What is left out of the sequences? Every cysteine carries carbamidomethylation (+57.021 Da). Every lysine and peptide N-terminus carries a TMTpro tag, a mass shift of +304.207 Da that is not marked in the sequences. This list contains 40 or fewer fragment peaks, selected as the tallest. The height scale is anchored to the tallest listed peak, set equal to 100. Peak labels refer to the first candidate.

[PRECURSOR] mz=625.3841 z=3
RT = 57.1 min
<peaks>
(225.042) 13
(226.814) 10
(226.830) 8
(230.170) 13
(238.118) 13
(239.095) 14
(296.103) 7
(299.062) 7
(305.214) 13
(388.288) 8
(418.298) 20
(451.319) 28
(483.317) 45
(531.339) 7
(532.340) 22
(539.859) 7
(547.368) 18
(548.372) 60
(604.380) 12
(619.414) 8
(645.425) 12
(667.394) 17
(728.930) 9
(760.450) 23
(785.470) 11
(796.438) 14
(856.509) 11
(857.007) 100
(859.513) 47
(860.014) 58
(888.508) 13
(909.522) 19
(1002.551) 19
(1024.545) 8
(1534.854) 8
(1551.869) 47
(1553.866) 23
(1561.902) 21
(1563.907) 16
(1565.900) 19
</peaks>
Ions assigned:
451.319 → y(1) +K
667.394 → y(3) +SE
796.438 → y(4) +E
909.522 → y(5) +I
1024.545 → y(6) +D
728.930 → y(7)++ +K
418.298 → b(1) +L
483.317 → b(3)++ +KD
539.859 → b(4)++ +I
604.380 → b(5)++ +E
305.214 → intact tag
Candidate peptides:
  LKDIESEK, secure
Chemical formula: C65[13C]21H147N13[15N]6O25 | Monoisotopic mass: 1873.1342 Da | Mass error: -2.0 ppm | Matched intensity: 23% | Protein match: Metallo-beta-lactamase superfamily protein (Bd2387, Q6MKK1) | Position in protein: 236-243
Further peaks fit a co-eluting peptide: LNIDQNPGTAPK, 3+, precursor 626.03. Ions: b(2) 532.340, y(2) 548.372, b(3) 645.425, b(4) 760.450, b(5) 888.508, b(6) 1002.551

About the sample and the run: The sample derives from Bdellovibrio bacteriovorus HD100. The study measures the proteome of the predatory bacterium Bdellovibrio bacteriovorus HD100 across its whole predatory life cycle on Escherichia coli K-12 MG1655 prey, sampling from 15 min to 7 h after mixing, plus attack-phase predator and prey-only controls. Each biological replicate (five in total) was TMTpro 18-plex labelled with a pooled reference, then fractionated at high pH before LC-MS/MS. Enzymatic digestion was performed using trypsin. Analysis was carried out on Orbitrap Fusion Lumos.